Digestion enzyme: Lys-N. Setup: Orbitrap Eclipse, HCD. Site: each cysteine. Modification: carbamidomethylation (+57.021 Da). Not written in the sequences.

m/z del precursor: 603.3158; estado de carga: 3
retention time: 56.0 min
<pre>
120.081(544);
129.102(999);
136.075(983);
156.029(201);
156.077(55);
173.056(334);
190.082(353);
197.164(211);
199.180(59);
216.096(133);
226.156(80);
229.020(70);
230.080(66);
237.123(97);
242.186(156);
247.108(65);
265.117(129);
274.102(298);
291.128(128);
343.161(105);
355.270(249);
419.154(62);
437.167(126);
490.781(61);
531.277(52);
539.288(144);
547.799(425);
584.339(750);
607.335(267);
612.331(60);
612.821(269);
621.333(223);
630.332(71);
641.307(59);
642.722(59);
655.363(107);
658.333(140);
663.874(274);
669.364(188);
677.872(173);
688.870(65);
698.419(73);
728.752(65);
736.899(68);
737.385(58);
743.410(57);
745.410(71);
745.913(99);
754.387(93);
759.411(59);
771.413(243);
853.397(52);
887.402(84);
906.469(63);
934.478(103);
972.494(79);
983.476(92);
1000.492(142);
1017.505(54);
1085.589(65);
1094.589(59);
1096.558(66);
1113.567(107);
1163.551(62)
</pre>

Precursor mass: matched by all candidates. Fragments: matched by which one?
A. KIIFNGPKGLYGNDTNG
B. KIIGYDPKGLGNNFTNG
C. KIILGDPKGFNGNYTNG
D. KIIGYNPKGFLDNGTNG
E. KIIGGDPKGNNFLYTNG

Choice E, KIIGGDPKGNNFLYTNG. Matched b and y ions: 5 for A, 5 for B, 6 for C, 5 for D and 11 for E.

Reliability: 0.99
Fragment ions: 136.075: imm Y, 584.339: b6, 120.081: imm F, 547.799: b11++, 190.082: y2, 173.056: y2-NH3, 274.102: y3-NH3, 612.821: b12-NH3++, 355.270: b3, 621.333: b12++, 669.364: b13-NH3++, 677.872: b13++, 242.186: b2, 539.288: b11-NH3++, 658.333: int PKGNNF, 216.096: int TN, 265.117: int YT, 291.128: y3, 437.167: y4-NH3, 343.161: int IGGD, 237.123: int YT-CO, 226.156: b5-H2O++, 247.108: int YT-H2O, 490.781: b10++, 612.331: b12-H2O++, 759.411: b14++, 1094.589: b11